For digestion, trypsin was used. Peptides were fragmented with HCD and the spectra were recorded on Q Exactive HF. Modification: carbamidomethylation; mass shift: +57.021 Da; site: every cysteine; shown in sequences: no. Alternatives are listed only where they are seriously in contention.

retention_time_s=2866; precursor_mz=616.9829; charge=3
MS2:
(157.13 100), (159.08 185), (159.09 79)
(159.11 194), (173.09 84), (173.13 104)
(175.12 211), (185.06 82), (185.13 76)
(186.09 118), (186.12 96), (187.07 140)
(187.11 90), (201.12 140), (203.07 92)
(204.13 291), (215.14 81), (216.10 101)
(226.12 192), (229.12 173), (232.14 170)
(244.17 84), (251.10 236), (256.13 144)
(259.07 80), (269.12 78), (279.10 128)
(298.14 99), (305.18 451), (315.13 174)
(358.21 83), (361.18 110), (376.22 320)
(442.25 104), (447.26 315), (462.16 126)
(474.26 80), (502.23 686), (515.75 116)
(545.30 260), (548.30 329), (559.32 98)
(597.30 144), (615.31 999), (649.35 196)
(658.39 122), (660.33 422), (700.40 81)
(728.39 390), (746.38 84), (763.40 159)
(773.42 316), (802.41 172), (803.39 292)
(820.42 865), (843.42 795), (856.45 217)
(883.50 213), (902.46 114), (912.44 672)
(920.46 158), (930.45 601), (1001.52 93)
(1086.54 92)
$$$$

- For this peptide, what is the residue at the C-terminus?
  K (lysine).

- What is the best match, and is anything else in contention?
  ERTDILDSVGNTTAATGK 99%

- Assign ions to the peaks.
  m/z 615.31: b5
m/z 820.42: y9
m/z 843.42: b7
m/z 502.23: b4
m/z 912.44: b8-18
m/z 930.45: b8
m/z 305.18: y3
m/z 728.39: b6
m/z 548.30: y6
m/z 376.22: y4
m/z 447.26: y5
m/z 803.39: y9-17
m/z 204.13: y2
m/z 649.35: y7
m/z 159.08: int(TG)
m/z 229.12: int(DI)
m/z 802.41: y9-18
m/z 763.40: y8
m/z 597.30: b5-18
m/z 201.12: int(DI-28)
m/z 902.46: y10-17
m/z 216.10: int(NT)
m/z 186.12: y2-18
m/z 203.07: int(DS)
m/z 1086.54: b10
m/z 187.11: y2-17
m/z 173.09: int(TA)
m/z 358.21: y4-18
m/z 185.06: int(DS-18)
m/z 700.40: a6
m/z 269.12: b2-17

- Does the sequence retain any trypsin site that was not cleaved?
  Cleavage was missed after R2, for a total of 1.

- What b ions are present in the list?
  b4, b5, b6, b7, b8 and b10.